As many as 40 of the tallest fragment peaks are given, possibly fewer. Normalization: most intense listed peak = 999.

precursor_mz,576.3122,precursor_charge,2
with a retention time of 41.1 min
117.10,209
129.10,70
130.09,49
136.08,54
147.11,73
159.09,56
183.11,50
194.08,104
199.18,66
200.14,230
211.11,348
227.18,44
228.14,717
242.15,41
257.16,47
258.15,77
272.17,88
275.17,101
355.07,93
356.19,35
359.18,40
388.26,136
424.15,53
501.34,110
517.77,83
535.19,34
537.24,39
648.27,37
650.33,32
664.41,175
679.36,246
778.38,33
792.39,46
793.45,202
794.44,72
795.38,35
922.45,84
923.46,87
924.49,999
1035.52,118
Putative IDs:
1. VQMEYLLQK 0.99
Explained intensity: 74%; Backbone bonds with an ion: 7 of 8; Protein: Thyroid transcription factor 1-associated protein 26 (CCDC59, Q9P031); Protein's organism: Homo sapiens; Neutral mass: 1150.610 Da; Order not fixed by the main ion series: V1-Q2
Peak assignments:
  924.49 y_7
  228.14 b_2
  211.11 b_2-17
  200.14 a_2
  793.45 y_6
  664.41 y_5
  388.26 y_3
  1035.52 y_8-17
  501.34 y_4
  275.17 y_2
  517.77 y_8-18^2
  258.15 y_2-17
  147.11 y_1
  129.10 y_1-18
  199.18 int LL-28
  136.08 imm. Y
  424.15 int MEY
  130.09 y_1-17
  257.16 y_2-18
  227.18 int LL
  242.15 int LQ
  359.18 b_3
  537.24 int MEYL

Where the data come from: Organism(s): Homo sapiens. Note that fragmentation was by HCD.